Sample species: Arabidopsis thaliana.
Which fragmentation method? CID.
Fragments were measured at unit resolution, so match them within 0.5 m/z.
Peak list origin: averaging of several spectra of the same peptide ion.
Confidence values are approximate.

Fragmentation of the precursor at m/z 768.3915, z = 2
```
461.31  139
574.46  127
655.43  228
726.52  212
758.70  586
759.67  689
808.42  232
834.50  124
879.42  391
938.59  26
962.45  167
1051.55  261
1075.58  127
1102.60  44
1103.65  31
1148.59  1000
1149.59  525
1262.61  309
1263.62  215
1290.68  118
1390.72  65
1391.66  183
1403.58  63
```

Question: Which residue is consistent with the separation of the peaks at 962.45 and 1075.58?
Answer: The gap comes to 113.13. The residue that fits is leucine or isoleucine (L/I), residue mass 113.08.

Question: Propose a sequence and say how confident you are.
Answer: [iTRAQ4plex]-ENPGC[Carbamidomethyl]LFIATNR
Probability: 0.99

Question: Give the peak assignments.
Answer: 461.31 (y4), 574.46 (y5), 759.67 (parent-H2O^2), 834.50 (y7), 962.45 (b7), 1051.55 (y9), 1075.58 (b8), 1148.59 (y10), 1149.59 (y10 M+1), 1262.61 (y11), 1263.62 (y11 M+1)

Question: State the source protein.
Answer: Phosphoglycolate phosphatase 1B, chloroplastic (PGLP1B, P0DKC4), residues 235 to 246; the same sequence is also encoded elsewhere (other genes: 2).

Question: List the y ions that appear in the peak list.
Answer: y4, y5, y7, y9, y10 and y11.

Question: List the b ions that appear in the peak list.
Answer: b7 and b8.

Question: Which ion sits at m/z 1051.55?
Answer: Ion y9 is the peak at m/z 1051.55: the last 9 residues (GCLFIATNR), charge 1+.